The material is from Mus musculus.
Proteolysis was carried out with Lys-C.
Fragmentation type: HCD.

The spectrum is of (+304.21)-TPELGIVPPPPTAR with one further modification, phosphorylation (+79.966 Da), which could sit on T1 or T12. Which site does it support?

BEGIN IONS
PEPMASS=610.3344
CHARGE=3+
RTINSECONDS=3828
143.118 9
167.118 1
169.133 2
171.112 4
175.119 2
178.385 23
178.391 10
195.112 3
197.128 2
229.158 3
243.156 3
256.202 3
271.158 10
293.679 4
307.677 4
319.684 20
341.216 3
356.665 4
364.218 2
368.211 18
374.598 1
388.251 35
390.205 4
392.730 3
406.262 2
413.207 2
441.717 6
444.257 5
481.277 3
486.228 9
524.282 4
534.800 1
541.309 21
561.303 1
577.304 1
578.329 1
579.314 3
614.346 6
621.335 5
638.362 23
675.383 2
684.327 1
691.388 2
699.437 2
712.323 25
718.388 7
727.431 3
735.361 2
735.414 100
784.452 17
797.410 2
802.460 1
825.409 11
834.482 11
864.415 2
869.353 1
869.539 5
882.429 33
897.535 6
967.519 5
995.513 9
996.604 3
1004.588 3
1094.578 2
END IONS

T1 accounts for b(3) at 712.323, y(7) at 735.414 and b(5) at 882.429, which T12 cannot do. The peptide is (+304.21)-T(+79.97)PELGIVPPPPTAR, with the modification on T1.

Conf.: 99%
What each peak is: y(1) = 175.119 | y(4) = 444.257 | y(5) = 541.309 | y(5)(2+) = 271.158 | y(6) = 638.362 | y(6)(2+) = 319.684 | y(7) = 735.414 | y(7)(2+) = 368.211 | y(8) = 834.482 | y(10) = 1004.588 | b(1) = 486.228 | b(3) = 712.323 | b(4) = 825.409 | b(5) = 882.429 | b(6) = 995.513 | b(7) = 1094.578 | y(5)-NH3 = 524.282 | y(6)-NH3 = 621.335 | y(7)-NH3 = 718.388 | b(3)-H3PO4 = 614.346 | b(4)-H3PO4 = 727.431 | b(5)-H3PO4 = 784.452 | b(5)-H2O = 864.415 | b(6)-H3PO4 = 897.535 | b(7)-H3PO4 = 996.604 | a(3) = 684.327 | a(4) = 797.410 | a(6) = 967.519 | int(LG-CO) = 143.118 | int(PP-CO) = 167.118 | int(VP-CO) = 169.133 | int(LG) = 171.112 | int(PP) = 195.112 | int(VP) = 197.128 | int(PPPPTA) = 561.303